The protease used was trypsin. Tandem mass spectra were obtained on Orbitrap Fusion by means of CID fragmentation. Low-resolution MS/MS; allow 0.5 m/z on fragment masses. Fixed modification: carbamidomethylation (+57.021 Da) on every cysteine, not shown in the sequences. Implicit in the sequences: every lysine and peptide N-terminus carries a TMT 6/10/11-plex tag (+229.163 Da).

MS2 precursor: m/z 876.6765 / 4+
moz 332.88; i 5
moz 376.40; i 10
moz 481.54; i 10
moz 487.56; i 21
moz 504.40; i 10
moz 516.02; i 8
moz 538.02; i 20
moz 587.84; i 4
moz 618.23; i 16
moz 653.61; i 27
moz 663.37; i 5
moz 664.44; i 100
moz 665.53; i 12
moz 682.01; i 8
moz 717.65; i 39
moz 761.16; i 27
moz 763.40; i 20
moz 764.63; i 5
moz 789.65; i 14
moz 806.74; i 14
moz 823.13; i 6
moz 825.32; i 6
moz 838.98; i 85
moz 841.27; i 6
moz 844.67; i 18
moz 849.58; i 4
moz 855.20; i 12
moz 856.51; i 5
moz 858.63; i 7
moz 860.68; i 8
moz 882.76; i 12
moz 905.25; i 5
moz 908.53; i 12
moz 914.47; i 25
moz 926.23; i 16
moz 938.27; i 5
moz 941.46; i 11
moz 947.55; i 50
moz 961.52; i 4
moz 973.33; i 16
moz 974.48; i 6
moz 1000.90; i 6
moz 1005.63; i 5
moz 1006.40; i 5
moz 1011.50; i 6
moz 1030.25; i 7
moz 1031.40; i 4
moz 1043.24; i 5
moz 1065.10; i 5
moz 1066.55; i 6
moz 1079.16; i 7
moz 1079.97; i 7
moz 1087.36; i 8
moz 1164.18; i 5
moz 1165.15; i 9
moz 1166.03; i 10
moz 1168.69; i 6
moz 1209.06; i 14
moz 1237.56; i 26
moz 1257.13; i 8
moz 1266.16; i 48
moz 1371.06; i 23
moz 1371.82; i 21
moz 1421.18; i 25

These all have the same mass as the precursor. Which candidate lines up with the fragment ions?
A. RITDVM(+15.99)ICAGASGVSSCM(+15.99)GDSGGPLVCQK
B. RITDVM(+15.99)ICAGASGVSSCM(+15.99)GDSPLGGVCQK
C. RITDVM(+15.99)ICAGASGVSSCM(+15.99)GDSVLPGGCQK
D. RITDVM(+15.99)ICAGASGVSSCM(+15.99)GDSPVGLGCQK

(A)

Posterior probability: 99%
Fragment annotation:
m/z 376.40: y1
m/z 504.40: y2
m/z 664.44: y3
m/z 332.88: y3^2+
m/z 763.40: y4
m/z 973.33: y6
m/z 487.56: y6^2+
m/z 516.02: y7^2+
m/z 1087.36: y8
m/z 587.84: y9^2+
m/z 914.47: y15^2+
m/z 961.52: b6
m/z 481.54: b6^2+
m/z 538.02: b7^2+
m/z 618.23: b8^2+
m/z 653.61: b9^2+
m/z 682.01: b10^2+
m/z 717.65: b11^2+
m/z 761.16: b12^2+
m/z 789.65: b13^2+
m/z 838.98: b14^2+
m/z 882.76: b15^2+
m/z 926.23: b16^2+
m/z 1209.06: b21^2+
m/z 1237.56: b22^2+
m/z 1266.16: b23^2+
m/z 1371.06: b25^2+
m/z 858.63: y5-18
m/z 1257.13: b23-18^2+
m/z 665.53: y3 iso1
m/z 974.48: y6 iso1